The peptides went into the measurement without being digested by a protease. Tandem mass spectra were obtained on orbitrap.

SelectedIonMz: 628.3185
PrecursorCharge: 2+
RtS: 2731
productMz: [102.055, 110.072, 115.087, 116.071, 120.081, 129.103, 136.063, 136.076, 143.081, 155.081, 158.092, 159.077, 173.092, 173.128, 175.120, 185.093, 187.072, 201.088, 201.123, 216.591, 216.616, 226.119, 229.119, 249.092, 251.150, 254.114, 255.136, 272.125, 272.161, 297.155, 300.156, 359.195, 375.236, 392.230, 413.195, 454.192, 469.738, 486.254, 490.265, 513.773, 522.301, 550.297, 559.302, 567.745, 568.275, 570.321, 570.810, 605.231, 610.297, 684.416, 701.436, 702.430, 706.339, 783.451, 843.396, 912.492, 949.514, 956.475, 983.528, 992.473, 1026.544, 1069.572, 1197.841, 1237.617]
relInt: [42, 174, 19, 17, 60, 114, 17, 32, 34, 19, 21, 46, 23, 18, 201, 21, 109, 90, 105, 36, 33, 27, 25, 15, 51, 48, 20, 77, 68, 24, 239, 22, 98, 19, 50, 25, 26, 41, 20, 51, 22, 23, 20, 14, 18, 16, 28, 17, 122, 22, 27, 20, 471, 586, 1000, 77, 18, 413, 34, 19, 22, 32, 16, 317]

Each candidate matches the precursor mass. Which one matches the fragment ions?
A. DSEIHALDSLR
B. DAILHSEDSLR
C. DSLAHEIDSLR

Choice B (DAILHSEDSLR). b and y ions that find a matching peak: 4 for A, 11 for B and 4 for C.

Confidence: confident
Ion assignments: y7 (843.396), y6 (706.339), y8 (956.475), b3 (300.156), y1 (175.120), Imm-H (110.072), b2 (187.072), internal SL (201.123), y3 (375.236), a3 (272.161), internal LH (251.150), y7-H2O²⁺ (413.195), a2 (159.077), Imm-E (102.055), y9 (1069.572), y10²⁺ (570.810), y8-H2O²⁺ (469.738), b5 (550.297), y1-NH3 (158.092), y4 (490.265), internal SL-CO (173.128)